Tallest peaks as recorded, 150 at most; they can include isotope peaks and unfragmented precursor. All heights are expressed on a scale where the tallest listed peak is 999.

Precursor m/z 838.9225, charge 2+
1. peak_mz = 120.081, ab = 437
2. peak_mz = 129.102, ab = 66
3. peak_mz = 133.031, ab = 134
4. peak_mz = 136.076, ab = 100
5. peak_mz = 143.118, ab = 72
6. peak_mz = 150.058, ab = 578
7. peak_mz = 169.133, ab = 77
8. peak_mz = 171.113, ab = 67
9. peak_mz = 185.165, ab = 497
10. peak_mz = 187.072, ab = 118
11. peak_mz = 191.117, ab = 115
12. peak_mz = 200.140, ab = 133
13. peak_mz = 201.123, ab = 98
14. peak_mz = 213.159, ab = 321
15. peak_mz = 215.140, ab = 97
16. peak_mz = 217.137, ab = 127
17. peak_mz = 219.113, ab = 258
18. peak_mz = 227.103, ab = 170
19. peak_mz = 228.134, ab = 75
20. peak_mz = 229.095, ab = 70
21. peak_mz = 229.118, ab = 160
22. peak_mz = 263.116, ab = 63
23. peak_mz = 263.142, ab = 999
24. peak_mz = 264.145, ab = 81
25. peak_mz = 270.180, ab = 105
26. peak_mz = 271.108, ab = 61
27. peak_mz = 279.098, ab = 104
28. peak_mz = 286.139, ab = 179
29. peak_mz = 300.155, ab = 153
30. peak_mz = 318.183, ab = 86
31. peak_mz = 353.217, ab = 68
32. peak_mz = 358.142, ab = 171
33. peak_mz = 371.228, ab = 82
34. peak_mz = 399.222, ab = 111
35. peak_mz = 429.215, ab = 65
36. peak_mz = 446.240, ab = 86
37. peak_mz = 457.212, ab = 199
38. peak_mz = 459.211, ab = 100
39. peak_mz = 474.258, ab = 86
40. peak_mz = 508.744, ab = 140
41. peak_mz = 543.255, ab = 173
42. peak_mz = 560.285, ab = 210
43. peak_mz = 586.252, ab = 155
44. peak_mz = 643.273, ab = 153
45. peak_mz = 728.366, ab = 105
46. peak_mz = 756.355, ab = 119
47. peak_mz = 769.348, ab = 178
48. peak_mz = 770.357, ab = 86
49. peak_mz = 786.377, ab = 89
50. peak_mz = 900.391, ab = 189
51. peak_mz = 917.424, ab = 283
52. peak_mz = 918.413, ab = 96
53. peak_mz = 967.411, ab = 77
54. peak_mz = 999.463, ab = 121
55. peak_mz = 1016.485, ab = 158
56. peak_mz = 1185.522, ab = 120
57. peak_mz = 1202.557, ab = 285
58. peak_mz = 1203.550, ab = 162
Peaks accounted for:
imm F 120.081
int(GL-28) 143.118
y1 150.058
int(GL) 171.113
int(LV-28) 185.165
int(EG) 187.072
a2 191.117
int(LN-28) 200.140
int(VE-28) 201.123
int(LV) 213.159
b2 219.113
int(PE) 227.103
int(LN) 228.134
int(NN) 229.095
int(VE) 229.118
y2 263.142
y2 13C 264.145
int(GLV) 270.180
int(VEG) 286.139
int(EGL) 300.155
int(PEM) 358.142
int(VEGL) 399.222
b4-17 429.215
b4 446.240
int(PEMV) 457.212
b5-17 543.255
b5 560.285
int(PEMVE) 586.252
int(PEMVEG) 643.273
b7-17 769.348
b7-17 13C 770.357
b7 786.377
b8-17 900.391
b8 917.424
b9-17 999.463
b9 1016.485
b11-17 1185.522
b11 1202.557
b11 13C 1203.550
Candidate peptides:
1. FALNNPEMVEGLVLM	0.99
PTMs: none
Molecular formula: C75H121N17O22S2
Monoisotopic mass: 1675.8314 Da
Error: -0.5 ppm
Explained intensity: 81%
Cleavages seen: 9 of 14
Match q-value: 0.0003
From protein: Protein NDRG1 (Ndrg1, Q62433)
Protein positions: 149-163
Species: Mus musculus
Neutral mass: 1675.830 Da
Peptide ends: one end was not made by the enzyme
Order not fixed by the main ion series: F1-A2, L3-N4, P6-E7, E10-G11, L12-V13

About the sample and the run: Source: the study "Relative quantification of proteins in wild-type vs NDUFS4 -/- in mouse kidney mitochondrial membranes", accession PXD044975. Material from Mus musculus was analysed. Sample details: material: kidney mitochondrial membranes; genotype: Ndufs4 knockout (-/-); health: Leigh syndrome model; time: age 4-5 weeks. Enzymatic digestion was performed using trypsin. Run on Q Exactive HF, fragmented with HCD.